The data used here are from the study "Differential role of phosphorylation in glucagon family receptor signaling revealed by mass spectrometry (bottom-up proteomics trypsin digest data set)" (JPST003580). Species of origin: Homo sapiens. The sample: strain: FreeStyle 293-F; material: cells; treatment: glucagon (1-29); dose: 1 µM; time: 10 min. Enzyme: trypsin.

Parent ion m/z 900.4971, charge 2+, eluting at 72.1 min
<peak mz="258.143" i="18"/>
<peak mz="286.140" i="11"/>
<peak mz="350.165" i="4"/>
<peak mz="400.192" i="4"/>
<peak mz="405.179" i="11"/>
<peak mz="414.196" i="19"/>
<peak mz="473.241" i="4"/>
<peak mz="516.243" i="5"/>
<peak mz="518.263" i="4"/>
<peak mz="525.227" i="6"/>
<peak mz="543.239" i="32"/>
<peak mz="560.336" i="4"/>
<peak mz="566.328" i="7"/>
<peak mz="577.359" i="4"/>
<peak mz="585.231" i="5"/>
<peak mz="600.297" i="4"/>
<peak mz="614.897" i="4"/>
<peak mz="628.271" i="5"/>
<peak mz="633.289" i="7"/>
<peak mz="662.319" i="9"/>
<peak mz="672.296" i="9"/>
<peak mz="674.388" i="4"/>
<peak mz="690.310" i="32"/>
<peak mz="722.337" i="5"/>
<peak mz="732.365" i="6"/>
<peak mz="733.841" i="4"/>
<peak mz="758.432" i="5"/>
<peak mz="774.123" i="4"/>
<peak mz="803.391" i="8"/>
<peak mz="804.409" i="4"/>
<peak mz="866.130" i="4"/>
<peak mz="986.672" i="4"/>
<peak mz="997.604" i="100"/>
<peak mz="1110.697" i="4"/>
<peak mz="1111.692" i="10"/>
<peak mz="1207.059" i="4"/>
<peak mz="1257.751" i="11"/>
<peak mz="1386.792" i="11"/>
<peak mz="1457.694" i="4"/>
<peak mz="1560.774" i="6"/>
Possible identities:
* [Carbamidomethyl]-DLQEFIPLINQITAK (0.70)
Measured neutral mass: 1798.980 Da
Assigned peaks:
560.336	y5
674.388	y6
997.604	y9
1110.697	y10
1257.751	y11
1386.792	y12
286.140	b2
414.196	b3
543.239	b4
690.310	b5
803.391	b6
525.227	b4-H2O
672.296	b5-H2O
258.143	a2
405.179	int(QEF)
518.263	int(LQEF)
566.328	int(PLINQ)